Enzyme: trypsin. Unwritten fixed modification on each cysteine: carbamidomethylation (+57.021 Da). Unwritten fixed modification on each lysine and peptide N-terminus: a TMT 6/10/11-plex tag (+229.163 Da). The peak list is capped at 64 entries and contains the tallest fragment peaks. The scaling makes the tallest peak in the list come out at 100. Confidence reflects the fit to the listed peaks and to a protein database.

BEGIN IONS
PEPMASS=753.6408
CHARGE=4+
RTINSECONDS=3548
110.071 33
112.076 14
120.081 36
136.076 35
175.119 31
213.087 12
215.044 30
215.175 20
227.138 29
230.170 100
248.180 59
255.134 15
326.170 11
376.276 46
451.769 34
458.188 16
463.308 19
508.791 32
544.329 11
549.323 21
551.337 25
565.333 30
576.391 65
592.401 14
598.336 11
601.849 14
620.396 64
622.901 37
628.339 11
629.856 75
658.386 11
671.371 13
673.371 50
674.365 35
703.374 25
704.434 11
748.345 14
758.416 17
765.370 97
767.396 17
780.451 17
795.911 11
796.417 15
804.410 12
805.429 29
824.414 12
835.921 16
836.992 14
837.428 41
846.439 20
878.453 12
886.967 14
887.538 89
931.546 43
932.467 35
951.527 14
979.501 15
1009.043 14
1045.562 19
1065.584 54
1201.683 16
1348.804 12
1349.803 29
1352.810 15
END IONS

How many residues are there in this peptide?
22 residues.

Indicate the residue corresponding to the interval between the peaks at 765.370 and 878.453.
The peaks are 113.083 apart, matching leucine or isoleucine (L/I) with residue mass 113.084.

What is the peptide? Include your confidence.
* AKEDNIEM[Oxidation]QGTVLETLPNTMFR	probable

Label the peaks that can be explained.
120.081 (immonium F), 175.119 (y1), 230.170 (intact tag), 451.769 (b4++), 508.791 (b5++), 565.333 (b6++), 629.856 (b7++), 703.374 (b8++), 748.345 (y6-NH3), 765.370 (y6), 767.396 (b9++), 795.911 (b10++), 796.417 (b10++ isotope), 837.428 (b11-H2O++), 846.439 (b11++), 878.453 (y7), 886.967 (b12-H2O++), 979.501 (y8)